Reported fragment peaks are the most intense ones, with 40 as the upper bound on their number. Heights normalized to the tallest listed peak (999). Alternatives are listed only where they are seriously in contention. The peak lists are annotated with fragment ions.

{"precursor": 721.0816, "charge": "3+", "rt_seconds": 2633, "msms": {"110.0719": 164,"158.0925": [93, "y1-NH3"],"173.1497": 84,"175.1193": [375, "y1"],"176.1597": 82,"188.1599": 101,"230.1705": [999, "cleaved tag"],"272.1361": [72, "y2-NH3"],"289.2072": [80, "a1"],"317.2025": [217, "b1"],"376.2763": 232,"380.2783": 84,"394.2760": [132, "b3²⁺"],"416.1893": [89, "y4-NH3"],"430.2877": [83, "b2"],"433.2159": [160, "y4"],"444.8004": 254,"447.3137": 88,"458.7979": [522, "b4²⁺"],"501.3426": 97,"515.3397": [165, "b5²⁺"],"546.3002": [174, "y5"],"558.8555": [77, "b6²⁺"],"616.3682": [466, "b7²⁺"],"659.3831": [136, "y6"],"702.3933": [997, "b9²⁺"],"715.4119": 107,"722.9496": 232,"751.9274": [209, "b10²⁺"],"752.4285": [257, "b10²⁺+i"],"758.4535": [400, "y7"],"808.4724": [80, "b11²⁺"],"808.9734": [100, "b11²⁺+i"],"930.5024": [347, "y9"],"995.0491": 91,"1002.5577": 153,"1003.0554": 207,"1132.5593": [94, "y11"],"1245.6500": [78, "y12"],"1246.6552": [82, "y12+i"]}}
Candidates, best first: {"[TMT6plex]-SLK[TMT6plex]EISDGDVIISGNR": "99%"}
Modified residues: a TMT 6/10/11-plex tag on the N-terminus and a TMT 6/10/11-plex tag on K3 | Molecular formula: C87[13C]8H163N23[15N]2O31 | Theoretical neutral mass: 2160.2156 Da | Precursor mass error: +3.4 ppm | Intensity explained: 77% | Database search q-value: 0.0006 | Protein's organism: Mus musculus | Residues the ladder does not order: G8-D9, S13-N15

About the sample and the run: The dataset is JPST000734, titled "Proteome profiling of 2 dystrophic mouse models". The biological material was derived from Mus musculus. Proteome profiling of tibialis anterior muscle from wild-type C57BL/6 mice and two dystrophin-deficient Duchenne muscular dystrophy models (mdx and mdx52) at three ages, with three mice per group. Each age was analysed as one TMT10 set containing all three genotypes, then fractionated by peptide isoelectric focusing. Sample conditions: strain: C57BL/6 background; material: tibialis anterior muscle; health: mixed: healthy and Duchenne muscular dystrophy models; time: 16 weeks of age; multiplexed genotypes: wild type, mdx, mdx52 (3 mice each); fraction: IEF fraction 52. The digesting enzyme was trypsin. These are HCD spectra acquired on Q Exactive.